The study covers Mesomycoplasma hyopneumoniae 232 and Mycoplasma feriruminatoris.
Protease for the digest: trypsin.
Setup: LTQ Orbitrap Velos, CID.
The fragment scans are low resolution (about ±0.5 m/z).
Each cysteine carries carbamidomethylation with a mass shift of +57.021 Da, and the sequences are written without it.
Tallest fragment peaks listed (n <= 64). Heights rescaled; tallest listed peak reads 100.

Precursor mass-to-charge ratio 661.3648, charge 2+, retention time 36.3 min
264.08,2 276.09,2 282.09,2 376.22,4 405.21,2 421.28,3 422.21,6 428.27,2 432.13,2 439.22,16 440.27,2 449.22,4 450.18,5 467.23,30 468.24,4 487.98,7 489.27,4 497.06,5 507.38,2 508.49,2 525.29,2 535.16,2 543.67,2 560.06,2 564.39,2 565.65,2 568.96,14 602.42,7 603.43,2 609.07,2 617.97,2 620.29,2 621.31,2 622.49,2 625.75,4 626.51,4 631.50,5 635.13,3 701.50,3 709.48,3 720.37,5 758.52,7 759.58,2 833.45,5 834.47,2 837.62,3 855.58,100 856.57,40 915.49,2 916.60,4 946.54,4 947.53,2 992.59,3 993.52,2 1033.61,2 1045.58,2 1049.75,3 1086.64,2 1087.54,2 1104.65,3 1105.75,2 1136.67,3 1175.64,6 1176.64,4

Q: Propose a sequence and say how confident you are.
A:
  ANSGHPGVILSAAK: confident, 99%

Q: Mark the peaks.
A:
376.22 → y4
428.27 → y9^2+
439.22 → a5
449.22 → b5-H2O
450.18 → b5-NH3
467.23 → b5
468.24 → b5 iso1
489.27 → y5
568.96 → y12^2+
602.42 → y6
621.31 → b7
701.50 → y7
720.37 → b8
758.52 → y8
759.58 → y8 iso1
833.45 → b9
834.47 → b9 iso1
837.62 → y9-H2O
855.58 → y9
856.57 → y9 iso1
946.54 → b10
947.53 → b10 iso1
992.59 → y10
993.52 → y10 iso1
1033.61 → b11
1049.75 → y11
1086.64 → b12-H2O
1104.65 → b12
1105.75 → b12 iso1
1136.67 → y12
1175.64 → b13
1176.64 → b13 iso1

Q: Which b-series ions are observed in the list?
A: b5, b7, b8, b9, b10, b11, b12 and b13.

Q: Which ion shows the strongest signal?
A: For m/z 855.58, the assignment is y9: the last 9 residues (PGVILSAAK), charge 1+.

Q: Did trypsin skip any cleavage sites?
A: None present.